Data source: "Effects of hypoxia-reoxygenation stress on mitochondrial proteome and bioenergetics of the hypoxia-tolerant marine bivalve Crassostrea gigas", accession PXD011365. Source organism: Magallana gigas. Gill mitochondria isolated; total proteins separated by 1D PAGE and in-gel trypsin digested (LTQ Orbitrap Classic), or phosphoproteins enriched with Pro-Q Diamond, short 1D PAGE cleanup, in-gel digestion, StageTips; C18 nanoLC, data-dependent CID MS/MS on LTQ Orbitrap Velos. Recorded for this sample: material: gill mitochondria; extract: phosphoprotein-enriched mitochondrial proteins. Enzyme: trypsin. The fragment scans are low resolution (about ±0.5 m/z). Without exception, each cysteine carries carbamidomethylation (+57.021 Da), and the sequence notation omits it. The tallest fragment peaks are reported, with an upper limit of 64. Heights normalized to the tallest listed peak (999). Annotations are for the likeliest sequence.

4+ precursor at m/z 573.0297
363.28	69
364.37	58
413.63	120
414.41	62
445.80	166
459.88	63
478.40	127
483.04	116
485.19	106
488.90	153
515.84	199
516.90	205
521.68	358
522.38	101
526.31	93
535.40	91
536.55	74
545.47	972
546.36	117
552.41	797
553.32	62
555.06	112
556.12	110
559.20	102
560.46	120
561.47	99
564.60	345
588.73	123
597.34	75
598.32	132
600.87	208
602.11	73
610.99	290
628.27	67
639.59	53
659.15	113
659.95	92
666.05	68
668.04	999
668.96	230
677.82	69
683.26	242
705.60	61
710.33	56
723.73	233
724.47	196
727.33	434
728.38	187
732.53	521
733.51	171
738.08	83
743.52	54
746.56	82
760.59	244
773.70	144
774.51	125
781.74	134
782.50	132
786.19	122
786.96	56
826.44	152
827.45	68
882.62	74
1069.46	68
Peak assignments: 668.04: y12++; 545.47: y10++; 732.53: y13++; 727.33: b6; 521.68: y14+++; 564.60: y15+++; 610.99: y11++; 683.26: y18+++; 600.87: b10++; 516.90: y9++; 728.38: b6 iso1; 445.80: y12+++; 488.90: y13+++; 826.44: b7; 598.32: b5; 485.19: b4; 526.31: y4; 597.34: y5; 882.62: b16++; 363.28: y3; 1069.46: b9; 827.45: b7 iso1; 710.33: b6-NH3
Peptide matches: {"NQLELEVENMGAHLNAYTSR": "confident"}
Chemical formula: C96H153N29O34S
Calculated monoisotopic mass: 2288.0855 Da
Explained intensity: 53%
Bond coverage: 12 of 19
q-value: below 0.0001